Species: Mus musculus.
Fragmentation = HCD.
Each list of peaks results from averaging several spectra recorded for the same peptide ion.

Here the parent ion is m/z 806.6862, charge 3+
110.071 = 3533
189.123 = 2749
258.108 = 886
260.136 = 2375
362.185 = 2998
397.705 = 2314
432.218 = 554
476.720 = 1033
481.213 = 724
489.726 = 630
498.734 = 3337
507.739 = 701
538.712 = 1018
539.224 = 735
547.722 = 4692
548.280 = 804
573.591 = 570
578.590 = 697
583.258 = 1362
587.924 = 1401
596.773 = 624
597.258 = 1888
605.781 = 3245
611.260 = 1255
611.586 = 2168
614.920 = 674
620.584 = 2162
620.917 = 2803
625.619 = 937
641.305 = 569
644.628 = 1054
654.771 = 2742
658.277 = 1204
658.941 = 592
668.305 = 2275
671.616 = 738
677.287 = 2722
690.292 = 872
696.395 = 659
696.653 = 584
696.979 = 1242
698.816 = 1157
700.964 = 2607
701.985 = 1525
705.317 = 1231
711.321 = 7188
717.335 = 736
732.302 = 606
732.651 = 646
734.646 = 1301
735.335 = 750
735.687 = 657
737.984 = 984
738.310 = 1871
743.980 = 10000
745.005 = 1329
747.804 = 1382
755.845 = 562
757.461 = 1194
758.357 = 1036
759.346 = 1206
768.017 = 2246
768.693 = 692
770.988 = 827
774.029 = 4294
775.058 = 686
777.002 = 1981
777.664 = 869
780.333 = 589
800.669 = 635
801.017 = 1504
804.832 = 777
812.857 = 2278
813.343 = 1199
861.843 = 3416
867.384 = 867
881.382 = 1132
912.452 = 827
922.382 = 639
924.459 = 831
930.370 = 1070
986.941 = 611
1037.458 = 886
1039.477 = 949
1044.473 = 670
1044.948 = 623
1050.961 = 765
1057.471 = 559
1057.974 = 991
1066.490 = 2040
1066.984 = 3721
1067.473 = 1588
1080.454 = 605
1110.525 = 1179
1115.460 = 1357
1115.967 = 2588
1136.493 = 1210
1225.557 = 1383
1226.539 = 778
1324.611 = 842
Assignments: 189.123 -> y2, 924.459 -> y9, 1039.477 -> y10, 1110.525 -> y11, 1225.557 -> y12, 1324.611 -> y13, 260.136 -> b1, 547.722 -> b8++, 597.258 -> b9++, 654.771 -> b10++, 690.292 -> b11++, 747.804 -> b12++, 804.832 -> b13++, 861.843 -> b14++, 930.370 -> b15++, 986.941 -> b16++, 1050.961 -> b18++, 1115.460 -> b19++, 711.321 -> y14-H2O++, 362.185 -> b5-H3PO4++, 397.705 -> b6-H3PO4++, 481.213 -> b7-H2O++, 498.734 -> b8-H3PO4++, 538.712 -> b8-H2O++, 539.224 -> b8-NH3++, 548.280 -> b9-H3PO4++, 605.781 -> b10-H3PO4++, 641.305 -> b11-H3PO4++, 698.816 -> b12-H3PO4++, 755.845 -> b13-H3PO4++, 812.857 -> b14-H3PO4++, 881.382 -> b15-H3PO4++, 1066.490 -> b19-H3PO4++, 774.029 -> precursor-H3PO4+++, 800.669 -> precursor-H2O+++, 801.017 -> precursor-NH3+++, 258.108 -> internal-GAE, 110.071 -> imm. H, 1066.984 -> b19-H3PO4++ M+1, 1067.473 -> b19-H3PO4++ M+2, 1115.967 -> b19++ M+1
Assignment: (itraq4)-DHRTS(ph)ASDVDADNNHLGAEVA [80%]; else (itraq4)-DHRT(ph)SASDVDADNNHLGAEVA [20%]
Too few site-determining ions to place the modification firmly.
Protein: Semaphorin-4A (Sema4a, Q62178)
Position in protein: 740-760
Species: Mus musculus